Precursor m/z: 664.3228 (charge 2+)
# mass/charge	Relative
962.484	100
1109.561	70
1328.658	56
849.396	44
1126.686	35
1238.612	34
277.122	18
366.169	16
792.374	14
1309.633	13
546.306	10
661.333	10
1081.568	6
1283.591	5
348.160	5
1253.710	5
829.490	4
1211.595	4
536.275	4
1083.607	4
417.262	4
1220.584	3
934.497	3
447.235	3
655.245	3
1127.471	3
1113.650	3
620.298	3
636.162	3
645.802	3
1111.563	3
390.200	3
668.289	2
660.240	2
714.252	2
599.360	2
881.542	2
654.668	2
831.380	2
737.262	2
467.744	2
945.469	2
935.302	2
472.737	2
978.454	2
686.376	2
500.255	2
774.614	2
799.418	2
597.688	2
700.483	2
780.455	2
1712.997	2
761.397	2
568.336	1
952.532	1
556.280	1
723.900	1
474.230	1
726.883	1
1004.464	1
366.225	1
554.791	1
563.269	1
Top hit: RLFEDMGLFEA - 99%
Modifications: none | Elemental formula: C60H90N14O18S | Explained intensity: 57% | Bond coverage: 7 of 10 | Protein: cGMP-inhibited 3',5'-cyclic phosphodiesterase 3A (PDE3A, Q14432) | Protein positions: 717-727 | Observed mass: 1326.631 Da | Order not fixed by the main ion series: R1-F3, E10-A11
Assigned peaks:
ion	m/z
y3	366.169
y5	536.275
b3	417.262
b4	546.306
b5	661.333
b6	792.374
b7	849.396
b8	962.484
b9	1109.561
y3-H2O	348.160
b7-H2O	831.380
b8-H2O++	472.737
b10-H2O	1220.584
a8	934.497
a9	1081.568
int. FE	277.122
int. LFE	390.200

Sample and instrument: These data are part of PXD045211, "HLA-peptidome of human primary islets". Organism(s): Homo sapiens. Experimental condition: material: pancreatic islets; clinical group: non-diabetic donor; treatment: none (untreated); extract: HLA class I-bound peptides (W6/32 immunoprecipitation). Enzyme: none (no digestion step). Spectrometer: timsTOF SCP.